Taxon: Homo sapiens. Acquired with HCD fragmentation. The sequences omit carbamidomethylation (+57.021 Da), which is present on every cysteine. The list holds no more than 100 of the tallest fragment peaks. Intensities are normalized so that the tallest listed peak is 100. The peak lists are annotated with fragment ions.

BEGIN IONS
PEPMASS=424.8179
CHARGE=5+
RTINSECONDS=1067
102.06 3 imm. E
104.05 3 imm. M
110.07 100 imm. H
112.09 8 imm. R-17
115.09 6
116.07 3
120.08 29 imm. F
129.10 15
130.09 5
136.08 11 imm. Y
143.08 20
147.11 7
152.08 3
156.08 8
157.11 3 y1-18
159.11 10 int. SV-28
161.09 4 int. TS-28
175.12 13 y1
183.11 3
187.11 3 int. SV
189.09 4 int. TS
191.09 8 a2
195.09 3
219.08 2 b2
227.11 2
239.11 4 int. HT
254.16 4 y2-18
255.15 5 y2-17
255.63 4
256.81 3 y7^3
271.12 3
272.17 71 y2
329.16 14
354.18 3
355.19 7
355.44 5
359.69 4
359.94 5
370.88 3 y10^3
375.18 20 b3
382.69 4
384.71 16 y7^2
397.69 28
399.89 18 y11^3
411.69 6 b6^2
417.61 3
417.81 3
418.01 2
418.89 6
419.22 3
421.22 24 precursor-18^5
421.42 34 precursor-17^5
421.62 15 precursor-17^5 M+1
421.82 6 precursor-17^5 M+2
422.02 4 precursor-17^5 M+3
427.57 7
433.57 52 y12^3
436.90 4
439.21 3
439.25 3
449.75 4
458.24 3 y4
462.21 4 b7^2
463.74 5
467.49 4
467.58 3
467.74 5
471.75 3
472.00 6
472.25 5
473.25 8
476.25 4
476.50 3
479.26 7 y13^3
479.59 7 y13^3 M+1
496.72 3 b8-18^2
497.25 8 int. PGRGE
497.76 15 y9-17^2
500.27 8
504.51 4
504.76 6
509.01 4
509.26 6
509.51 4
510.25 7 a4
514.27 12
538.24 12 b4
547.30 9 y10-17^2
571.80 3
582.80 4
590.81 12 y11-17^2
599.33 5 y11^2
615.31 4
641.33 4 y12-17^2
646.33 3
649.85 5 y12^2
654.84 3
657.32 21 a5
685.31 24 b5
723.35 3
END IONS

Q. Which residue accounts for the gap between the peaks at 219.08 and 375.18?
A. That is a gap of 156.10, so it matches arginine (R) (residue mass 156.10).

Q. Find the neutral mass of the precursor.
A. 2119.053 Da, obtained as 5 × (m/z − 1.00728).

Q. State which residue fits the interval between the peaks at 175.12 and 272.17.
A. The spacing of 97.05 matches proline (P), whose residue mass is 97.05.

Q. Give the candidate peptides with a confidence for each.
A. SMRYFHTSVSRPGRGEPR - 99%